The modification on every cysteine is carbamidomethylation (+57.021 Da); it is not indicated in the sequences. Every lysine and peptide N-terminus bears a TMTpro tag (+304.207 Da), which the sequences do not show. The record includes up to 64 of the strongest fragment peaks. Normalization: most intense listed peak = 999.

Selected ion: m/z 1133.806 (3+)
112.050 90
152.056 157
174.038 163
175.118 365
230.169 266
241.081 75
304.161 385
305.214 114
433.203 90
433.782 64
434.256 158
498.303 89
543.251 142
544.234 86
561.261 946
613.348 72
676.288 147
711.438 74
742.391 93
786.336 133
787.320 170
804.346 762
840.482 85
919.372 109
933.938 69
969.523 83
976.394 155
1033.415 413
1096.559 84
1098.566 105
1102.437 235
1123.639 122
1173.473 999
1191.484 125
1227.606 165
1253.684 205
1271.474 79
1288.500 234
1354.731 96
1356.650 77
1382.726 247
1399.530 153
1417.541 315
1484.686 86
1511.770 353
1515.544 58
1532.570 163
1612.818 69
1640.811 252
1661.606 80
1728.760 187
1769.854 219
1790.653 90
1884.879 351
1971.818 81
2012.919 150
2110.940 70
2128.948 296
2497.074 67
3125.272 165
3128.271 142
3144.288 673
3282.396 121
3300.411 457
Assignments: 175.118 = y1 +R, 304.161 = y2 +E, 433.203 = y3 +E, 561.261 = y4 +Q, 676.288 = y5 +D, 804.346 = y6 +Q, 919.372 = y7 +D, 976.394 = y8 +G, 1033.415 = y9 +G, 434.256 = b1 +E, 433.782 = b2^2 +K, 498.303 = b3^2 +E, 1253.684 = b5 +EE, 1382.726 = b6 +E, 1511.770 = b7 +E, 1640.811 = b8 +E, 1769.854 = b9 +E, 1884.879 = b10 +D, 2128.948 = b12 +ED, 543.251 = y4-H2O, 544.234 = y4-NH3, 786.336 = y6-H2O, 787.320 = y6-NH3, 1102.437 = y10-H3PO4, 1173.473 = y11-H3PO4, 1288.500 = y12-H3PO4, 1417.541 = y13-H3PO4, 1532.570 = y14-H3PO4, 1661.606 = y15-H3PO4, 1790.653 = y16-H3PO4, 933.938 = b10-H2O^2, 2110.940 = b12-H2O, 1354.731 = a6, 1612.818 = a8, 305.214 = tag ion
Sequences that fit:
- EKEEEEEEEDEDAS(ph)GGDQDQEER (prob. 99%)
Intensity explained: 67%
Taxon: Mus musculus
Residues whose order the peaks leave open: E11-D12, A13-S14

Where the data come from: The material is from Mus musculus. Sample conditions: material: chondrocytes; extract: phosphopeptide enriched (Fe-NTA); fraction: 01. The protease here was trypsin. Instrument: Orbitrap Fusion Lumos.